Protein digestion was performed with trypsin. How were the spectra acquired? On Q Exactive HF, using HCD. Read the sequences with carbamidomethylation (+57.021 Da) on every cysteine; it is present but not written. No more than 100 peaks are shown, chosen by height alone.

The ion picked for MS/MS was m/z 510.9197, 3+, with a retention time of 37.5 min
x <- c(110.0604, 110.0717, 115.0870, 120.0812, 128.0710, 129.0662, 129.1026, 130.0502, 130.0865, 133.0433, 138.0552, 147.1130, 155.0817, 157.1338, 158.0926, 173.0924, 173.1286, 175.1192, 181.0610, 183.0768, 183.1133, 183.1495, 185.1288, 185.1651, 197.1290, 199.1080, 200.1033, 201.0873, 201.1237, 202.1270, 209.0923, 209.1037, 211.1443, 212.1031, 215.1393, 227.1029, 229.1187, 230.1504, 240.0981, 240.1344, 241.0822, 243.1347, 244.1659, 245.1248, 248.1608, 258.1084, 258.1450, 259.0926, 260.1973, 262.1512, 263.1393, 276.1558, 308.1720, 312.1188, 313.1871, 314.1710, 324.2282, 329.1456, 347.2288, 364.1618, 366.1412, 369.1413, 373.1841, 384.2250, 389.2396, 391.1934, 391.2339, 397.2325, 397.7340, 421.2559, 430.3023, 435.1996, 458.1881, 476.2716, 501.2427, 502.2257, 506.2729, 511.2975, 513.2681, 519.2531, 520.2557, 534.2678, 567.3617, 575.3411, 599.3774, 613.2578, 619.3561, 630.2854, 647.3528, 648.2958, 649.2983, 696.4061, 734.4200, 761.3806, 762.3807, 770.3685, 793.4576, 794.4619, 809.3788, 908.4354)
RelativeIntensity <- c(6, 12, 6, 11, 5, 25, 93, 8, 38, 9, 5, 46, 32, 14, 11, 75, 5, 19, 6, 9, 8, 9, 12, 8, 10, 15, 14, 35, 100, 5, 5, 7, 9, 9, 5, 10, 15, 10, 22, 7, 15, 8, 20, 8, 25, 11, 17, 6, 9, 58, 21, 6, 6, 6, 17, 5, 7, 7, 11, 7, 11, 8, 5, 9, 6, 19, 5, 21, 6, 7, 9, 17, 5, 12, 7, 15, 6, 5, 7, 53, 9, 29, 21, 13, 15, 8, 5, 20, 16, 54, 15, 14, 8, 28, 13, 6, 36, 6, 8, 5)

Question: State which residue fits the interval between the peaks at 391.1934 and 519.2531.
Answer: The gap is 128.0597, which matches glutamine (Q), residue mass 128.0586.

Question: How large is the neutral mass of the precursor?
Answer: From (m/z − 1.00728) × 3 we get 1529.737 Da.

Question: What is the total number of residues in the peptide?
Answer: Residues: 13.

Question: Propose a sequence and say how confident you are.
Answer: LAQAEEQLEQESR - very strong, 99%

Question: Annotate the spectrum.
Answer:
| m/z | ion |
|---|---|
| 175.12 | y1 |
| 262.15 | y2 |
| 391.19 | y3 |
| 519.25 | y4 |
| 648.30 | y5 |
| 761.38 | y6 |
| 185.13 | b2 |
| 313.19 | b3 |
| 384.23 | b4 |
| 513.27 | b5 |
| 770.37 | b7 |
| 158.09 | y1-NH3 |
| 245.12 | y2-NH3 |
| 373.18 | y3-H2O |
| 501.24 | y4-H2O |
| 502.23 | y4-NH3 |
| 630.29 | y5-H2O |
| 157.13 | a2 |
| 329.15 | int QAE |
| 458.19 | int QAEE |
| 520.26 | y4 13C |
| 649.30 | y5 13C |
Looks chimeric with: DLPEHAVLK [z=2] - y1 147.11, b2 229.12, y2 260.20, y4 430.30, y5 567.36, y6 696.41, b7 762.38, y7 793.46